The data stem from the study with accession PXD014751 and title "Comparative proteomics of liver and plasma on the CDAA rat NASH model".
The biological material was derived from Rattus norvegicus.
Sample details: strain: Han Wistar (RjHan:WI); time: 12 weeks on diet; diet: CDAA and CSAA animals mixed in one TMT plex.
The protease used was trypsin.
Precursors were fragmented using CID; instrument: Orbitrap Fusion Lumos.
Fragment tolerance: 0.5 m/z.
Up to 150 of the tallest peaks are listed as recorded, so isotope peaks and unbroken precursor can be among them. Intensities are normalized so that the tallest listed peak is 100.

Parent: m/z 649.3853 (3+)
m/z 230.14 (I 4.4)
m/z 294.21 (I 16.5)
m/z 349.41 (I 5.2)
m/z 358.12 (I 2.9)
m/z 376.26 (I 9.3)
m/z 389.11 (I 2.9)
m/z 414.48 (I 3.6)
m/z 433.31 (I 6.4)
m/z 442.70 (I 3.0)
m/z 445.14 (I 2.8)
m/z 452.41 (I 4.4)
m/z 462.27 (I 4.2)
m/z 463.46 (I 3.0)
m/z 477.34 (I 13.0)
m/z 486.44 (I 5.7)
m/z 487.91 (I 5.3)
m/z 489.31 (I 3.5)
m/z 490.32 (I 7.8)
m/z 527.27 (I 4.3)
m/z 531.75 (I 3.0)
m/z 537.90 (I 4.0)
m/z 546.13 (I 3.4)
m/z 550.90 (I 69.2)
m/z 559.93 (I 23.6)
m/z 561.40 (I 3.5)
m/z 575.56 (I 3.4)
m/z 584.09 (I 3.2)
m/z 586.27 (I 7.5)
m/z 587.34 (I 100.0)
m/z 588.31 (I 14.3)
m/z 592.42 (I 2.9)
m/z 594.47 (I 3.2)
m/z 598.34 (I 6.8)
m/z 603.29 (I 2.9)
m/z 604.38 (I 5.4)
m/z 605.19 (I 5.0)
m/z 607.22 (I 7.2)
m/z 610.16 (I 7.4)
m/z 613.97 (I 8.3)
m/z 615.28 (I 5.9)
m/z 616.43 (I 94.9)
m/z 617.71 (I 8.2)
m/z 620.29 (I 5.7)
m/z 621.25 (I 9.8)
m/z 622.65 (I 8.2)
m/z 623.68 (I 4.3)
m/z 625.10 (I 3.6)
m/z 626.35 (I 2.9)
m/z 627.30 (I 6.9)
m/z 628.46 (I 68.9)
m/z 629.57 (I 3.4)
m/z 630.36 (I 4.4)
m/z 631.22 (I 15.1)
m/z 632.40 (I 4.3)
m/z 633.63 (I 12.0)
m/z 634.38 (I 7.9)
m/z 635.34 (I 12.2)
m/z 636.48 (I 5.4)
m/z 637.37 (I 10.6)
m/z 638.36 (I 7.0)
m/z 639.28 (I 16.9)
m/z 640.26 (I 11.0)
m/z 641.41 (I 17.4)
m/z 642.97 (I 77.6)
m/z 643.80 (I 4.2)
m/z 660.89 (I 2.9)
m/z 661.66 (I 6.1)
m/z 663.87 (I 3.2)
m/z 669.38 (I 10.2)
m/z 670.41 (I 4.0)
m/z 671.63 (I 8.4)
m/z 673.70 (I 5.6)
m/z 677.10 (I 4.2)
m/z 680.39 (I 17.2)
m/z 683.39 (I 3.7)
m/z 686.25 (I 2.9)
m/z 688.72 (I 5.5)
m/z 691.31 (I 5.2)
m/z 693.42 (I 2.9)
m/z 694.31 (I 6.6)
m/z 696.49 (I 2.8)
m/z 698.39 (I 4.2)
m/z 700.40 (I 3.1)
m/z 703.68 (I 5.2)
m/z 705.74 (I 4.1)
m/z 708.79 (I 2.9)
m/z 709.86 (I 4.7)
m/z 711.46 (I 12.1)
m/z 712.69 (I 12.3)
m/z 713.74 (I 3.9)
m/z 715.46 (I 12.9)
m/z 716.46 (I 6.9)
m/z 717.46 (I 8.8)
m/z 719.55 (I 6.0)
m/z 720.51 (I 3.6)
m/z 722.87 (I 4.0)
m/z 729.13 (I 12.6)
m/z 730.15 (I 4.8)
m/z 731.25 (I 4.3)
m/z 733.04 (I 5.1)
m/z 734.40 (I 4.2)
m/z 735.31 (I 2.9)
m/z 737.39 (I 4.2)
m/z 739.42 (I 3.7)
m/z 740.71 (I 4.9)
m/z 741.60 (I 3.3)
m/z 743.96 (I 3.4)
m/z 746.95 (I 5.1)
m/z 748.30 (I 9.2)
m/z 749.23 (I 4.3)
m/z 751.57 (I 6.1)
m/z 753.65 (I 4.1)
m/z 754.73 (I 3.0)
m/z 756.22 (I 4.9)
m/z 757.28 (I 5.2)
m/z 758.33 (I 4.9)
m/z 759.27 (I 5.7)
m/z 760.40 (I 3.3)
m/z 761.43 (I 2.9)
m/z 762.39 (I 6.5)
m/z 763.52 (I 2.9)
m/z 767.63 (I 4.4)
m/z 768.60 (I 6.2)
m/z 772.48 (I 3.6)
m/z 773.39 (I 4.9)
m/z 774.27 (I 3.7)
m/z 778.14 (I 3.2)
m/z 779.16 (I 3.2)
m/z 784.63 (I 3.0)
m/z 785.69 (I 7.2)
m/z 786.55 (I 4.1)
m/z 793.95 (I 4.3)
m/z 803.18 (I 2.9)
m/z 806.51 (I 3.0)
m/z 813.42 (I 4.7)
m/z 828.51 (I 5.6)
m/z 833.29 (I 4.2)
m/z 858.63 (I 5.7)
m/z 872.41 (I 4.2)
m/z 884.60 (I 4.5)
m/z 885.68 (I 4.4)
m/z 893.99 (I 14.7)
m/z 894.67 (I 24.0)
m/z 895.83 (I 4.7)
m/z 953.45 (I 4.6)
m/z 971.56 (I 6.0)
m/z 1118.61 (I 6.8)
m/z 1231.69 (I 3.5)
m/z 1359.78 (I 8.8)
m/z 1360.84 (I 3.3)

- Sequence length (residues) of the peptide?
  15 residues.

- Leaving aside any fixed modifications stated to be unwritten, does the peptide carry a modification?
  Yes. Modification(s): a TMT 6/10/11-plex tag on the N-terminus and a TMT 6/10/11-plex tag on K15.

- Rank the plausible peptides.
  (tmt)-ALIAASQSFLQPGGK(tmt)
Confidence: confident, 99%
Not ruled out: none close

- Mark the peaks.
  294.21	y4^2+
376.26	y1
433.31	y2
477.34	b8-H2O^2+
490.32	y3
527.27	b3
550.90	b9-H2O^2+
559.93	b9^2+
587.34	y4
588.31	y4 isotope
598.34	b4
616.43	b10^2+
639.28	y10^2+
641.41	a5
669.38	b5
670.41	b5 isotope
671.63	b11-H2O^2+
680.39	b11^2+
715.46	y5
716.46	y5 isotope
729.13	b12^2+
748.30	b13-H2O^2+
828.51	y6
884.60	b7
971.56	b8
1118.61	b9
1231.69	b10
1359.78	b11
1360.84	b11 isotope

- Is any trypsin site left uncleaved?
  No missed sites.

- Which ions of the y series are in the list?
  y1, y2, y3, y4, y5, y6 and y10.